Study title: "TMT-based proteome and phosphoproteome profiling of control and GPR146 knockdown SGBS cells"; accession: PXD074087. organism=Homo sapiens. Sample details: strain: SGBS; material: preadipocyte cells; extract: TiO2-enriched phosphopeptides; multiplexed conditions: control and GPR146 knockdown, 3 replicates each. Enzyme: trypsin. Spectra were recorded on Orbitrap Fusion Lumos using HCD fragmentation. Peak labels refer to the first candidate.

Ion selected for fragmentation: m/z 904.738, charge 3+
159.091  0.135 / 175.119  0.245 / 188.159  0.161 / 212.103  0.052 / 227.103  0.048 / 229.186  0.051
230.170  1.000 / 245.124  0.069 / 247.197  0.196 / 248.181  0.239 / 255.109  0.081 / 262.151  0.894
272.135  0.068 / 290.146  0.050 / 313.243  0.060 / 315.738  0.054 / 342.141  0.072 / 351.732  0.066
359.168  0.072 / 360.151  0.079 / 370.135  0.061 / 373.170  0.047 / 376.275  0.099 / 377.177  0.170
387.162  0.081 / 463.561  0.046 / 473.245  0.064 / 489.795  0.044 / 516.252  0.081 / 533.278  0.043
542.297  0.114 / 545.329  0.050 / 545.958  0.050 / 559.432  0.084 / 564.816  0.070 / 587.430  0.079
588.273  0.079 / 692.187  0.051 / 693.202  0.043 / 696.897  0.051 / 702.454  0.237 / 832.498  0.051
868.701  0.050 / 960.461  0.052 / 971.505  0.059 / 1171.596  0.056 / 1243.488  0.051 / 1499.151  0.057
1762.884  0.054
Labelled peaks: imm. W (159.091) | y1 (175.119) | tag ion (230.170) | y2-NH3 (245.124) | y2 (262.151) | int DR (272.135) | b2²⁺ (351.732) | y3-H2O (359.168) | y3-NH3 (360.151) | y3 (377.177) | int DDR (387.162) | y4-NH3 (516.252) | y4 (533.278) | a1 (559.432) | b6-H3PO4²⁺ (564.816) | b1 (587.430) | b2 (702.454)
Top candidate: (tmt)-K(tmt)DELS(ph)DWS(ph)LAGEDDRDSR (prob. 0.90)
Intensity explained: 60% | Bonds covered: 6 of 17 | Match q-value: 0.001 | Protein match: RNA-binding protein FXR1 (FXR1, P51114) | Position in protein: 416-433 | Residues the ladder does not order: E3-D14